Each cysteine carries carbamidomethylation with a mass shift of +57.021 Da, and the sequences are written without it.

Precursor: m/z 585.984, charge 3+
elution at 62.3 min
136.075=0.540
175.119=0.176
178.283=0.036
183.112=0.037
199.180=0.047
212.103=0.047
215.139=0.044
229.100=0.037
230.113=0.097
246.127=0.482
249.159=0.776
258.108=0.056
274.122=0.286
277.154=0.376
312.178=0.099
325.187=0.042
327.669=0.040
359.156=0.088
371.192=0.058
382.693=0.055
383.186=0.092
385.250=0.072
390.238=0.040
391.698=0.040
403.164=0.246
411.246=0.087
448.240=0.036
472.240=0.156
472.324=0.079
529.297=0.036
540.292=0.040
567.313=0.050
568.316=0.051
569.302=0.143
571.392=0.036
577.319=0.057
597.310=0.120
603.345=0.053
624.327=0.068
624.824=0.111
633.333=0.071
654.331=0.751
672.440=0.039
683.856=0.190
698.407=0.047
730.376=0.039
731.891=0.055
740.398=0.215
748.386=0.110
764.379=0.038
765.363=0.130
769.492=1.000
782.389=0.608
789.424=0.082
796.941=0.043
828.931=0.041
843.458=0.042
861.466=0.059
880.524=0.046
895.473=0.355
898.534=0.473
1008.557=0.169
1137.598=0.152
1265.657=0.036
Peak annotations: 175.119 y1, 312.178 y2, 411.246 y3, 540.292 y4, 597.310 y5, 654.331 y6, 327.669 y6^2, 782.389 y7, 391.698 y7^2, 895.473 y8, 448.240 y8^2, 1008.557 y9, 1137.598 y10, 569.302 y10^2, 1265.657 y11, 633.333 y11^2, 683.856 y12^2, 740.398 y13^2, 796.941 y14^2, 277.154 b2, 390.238 b3, 748.386 b6, 861.466 b7, 764.379 y7-H2O, 765.363 y7-NH3, 382.693 y7-H2O^2, 383.186 y7-NH3^2, 624.327 y11-H2O^2, 624.824 y11-NH3^2, 731.891 y13-NH3^2, 730.376 b6-H2O, 843.458 b7-H2O, 249.159 a2, 212.103 int(TQ-H2O), 215.139 int(LT), 230.113 int(TQ), 258.108 int(QE), 359.156 int(TQE), 371.192 int(QEL), 472.240 int(LTQE), 136.075 Imm-Y
Rank 1: YLLTQELLQGGEVHR - 99%
Mods: none; Molecular formula: C78H126N22O24; Calculated mass: 1754.9315 Da; Backbone bonds with an ion: 14 of 14; Protein: Piezo-type mechanosensitive ion channel component 1 (PIEZO1, Q92508); Organism: Homo sapiens; Order not fixed by the main ion series: none

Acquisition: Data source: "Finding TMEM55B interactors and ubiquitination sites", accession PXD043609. Organism(s): Homo sapiens. Sample conditions: strain: U2OS; material: cells; genotype: overexpression of TMEM55B-GFP; extract: GFP immunoprecipitation, gel bands. The protease used was trypsin. MS/MS on Orbitrap Fusion Lumos, fragmentation by HCD.